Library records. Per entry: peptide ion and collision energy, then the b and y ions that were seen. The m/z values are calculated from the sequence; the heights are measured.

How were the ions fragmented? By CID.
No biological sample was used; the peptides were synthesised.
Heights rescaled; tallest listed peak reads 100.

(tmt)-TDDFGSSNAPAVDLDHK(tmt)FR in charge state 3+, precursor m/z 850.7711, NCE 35
322.19 3 y2
331.22 5 b1
340.23 2 y3 2+
408.76 100 y4 2+
446.24 33 b2
466.27 6 y5 2+
522.81 49 y6 2+
561.27 79 b3
580.32 5 y7 2+
629.86 4 y8 2+
665.38 3 y9 2+
679.45 8 y3
708.34 12 b4
713.90 52 y10 2+
749.42 19 y11 2+
765.36 17 b5
806.44 16 y12 2+
816.50 42 y4
852.39 2 b6
893.48 6 y14 2+
921.99 13 y15 2+
931.53 11 y5
936.43 3 b16 2+
939.43 31 b7
995.52 85 y16 2+
1044.62 25 y6
1053.47 55 b8
1110.55 10 y18 2+
1115.06 7 b17 2+
1124.51 33 b9
1159.64 18 y7
1188.60 26 b18 2+
1258.71 5 y8
1292.60 3 b11
1329.75 4 y9
1391.66 3 b12
1426.80 17 y10
1497.84 1 y11
1506.69 21 b13
1619.78 2 b14
1734.80 21 b15

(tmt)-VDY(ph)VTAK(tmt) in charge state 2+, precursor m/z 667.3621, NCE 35
329.24 28 b1
376.28 99 y1
444.27 93 b2
445.73 16 y5 2+
447.31 100 y2
503.25 2 y6 2+
548.36 37 y3
647.43 24 y4
687.30 16 b3
786.36 28 b4
887.41 46 b5
890.46 67 y5
958.45 46 b6
1005.49 54 y6

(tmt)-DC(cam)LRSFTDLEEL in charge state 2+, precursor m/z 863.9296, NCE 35
345.20 6 b1
505.23 2 b2
555.28 2 b7 2+
612.80 100 b8 2+
618.31 2 b3
669.34 9 b9 2+
733.86 44 b10 2+
774.41 3 b4
798.38 55 b11 2+
1008.51 1 b6
1109.55 2 y9
1222.63 1 y10
1224.59 4 b8
1337.67 2 b9
1382.66 6 y11
1466.71 3 b10

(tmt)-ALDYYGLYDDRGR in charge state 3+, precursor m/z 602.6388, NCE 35
175.12 1 y1
194.62 19 y3 2+
232.14 4 y2
252.14 21 y4 2+
301.21 4 b1
309.65 3 y5 2+
388.24 8 y3
391.18 3 y6 2+
414.29 4 b2
447.73 4 y7 2+
476.24 5 y8 2+
503.27 6 y4
529.32 61 b3
557.77 4 y9 2+
618.30 1 y5
639.30 100 y10 2+
692.38 24 b4
696.81 4 y11 2+
753.35 7 y12 2+
781.36 2 y6
787.89 5 b11 2+
816.40 15 b12 2+
855.45 6 b5
912.47 19 b6
951.46 2 y8
1025.55 8 b7
1303.64 11 b9
1418.67 11 b10

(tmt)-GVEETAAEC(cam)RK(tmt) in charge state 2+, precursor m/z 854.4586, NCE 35
287.19 9 b1
376.28 51 y1
386.26 15 b2
446.75 4 y5 2+
482.27 2 y6 2+
515.30 57 b3
532.38 27 y2
532.79 6 y7 2+
597.31 18 y8 2+
644.35 35 b4
661.83 6 y9 2+
666.82 21 b10 2+
692.41 100 y3
711.37 7 y10 2+
745.39 25 b5
816.43 42 b6
821.45 58 y4
887.47 36 b7
892.49 18 y5
963.52 26 y6
1016.51 73 b8
1064.57 44 y7
1176.54 11 b9
1193.61 36 y8
1322.66 16 y9
1332.64 23 b10
1421.73 8 y10

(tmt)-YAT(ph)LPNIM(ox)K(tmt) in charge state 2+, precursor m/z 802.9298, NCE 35
376.28 85 y1
393.23 7 b1
464.27 7 b2
523.31 3 y2
571.30 6 y7 2+
636.40 2 y3
645.28 5 b3
750.44 1 y4
758.37 9 b4
847.49 50 y5
960.57 43 y6
1082.55 4 b7
1141.59 2 y7
1212.63 6 y8
1229.58 100 b8

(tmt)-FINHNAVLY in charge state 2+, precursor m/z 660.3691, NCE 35
295.17 1 y2
371.22 3 b4 2+
428.24 19 b5 2+
463.76 64 b6 2+
513.29 100 b7 2+
569.83 67 b8 2+
579.31 2 y5
604.37 3 b3
741.42 4 b4
855.47 2 b5
926.50 3 b6
1025.57 3 b7

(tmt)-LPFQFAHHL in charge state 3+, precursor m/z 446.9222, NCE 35
132.10 1 y1
239.13 3 y4 2+
269.16 9 y2
312.67 22 y5 2+
343.25 61 b1
376.70 8 y6 2+
406.22 21 y3
440.31 12 b2
477.26 34 y4
498.76 2 y8 2+
535.80 9 b7 2+
587.38 61 b3
604.33 42 b8 2+
624.33 100 y5
715.43 35 b4
752.38 8 y6
862.50 1 b5

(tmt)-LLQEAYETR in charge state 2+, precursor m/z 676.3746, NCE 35
276.17 61 y2
343.25 31 b1
405.21 2 y3
456.34 21 b2
568.27 5 y4
584.40 21 b3
639.31 44 y5
713.44 43 b4
768.35 14 y6
784.48 35 b5
896.41 24 y7
947.54 28 b6
1009.49 42 y8
1076.58 100 b7
1177.63 11 b8

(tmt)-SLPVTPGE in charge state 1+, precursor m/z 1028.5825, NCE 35
302.13 2 y3
317.20 8 b1
403.18 3 y4
430.29 32 b2
527.34 4 b3
599.30 11 y6
626.41 36 b4
712.39 7 y7
727.46 100 b5
824.51 2 b6
881.53 9 b7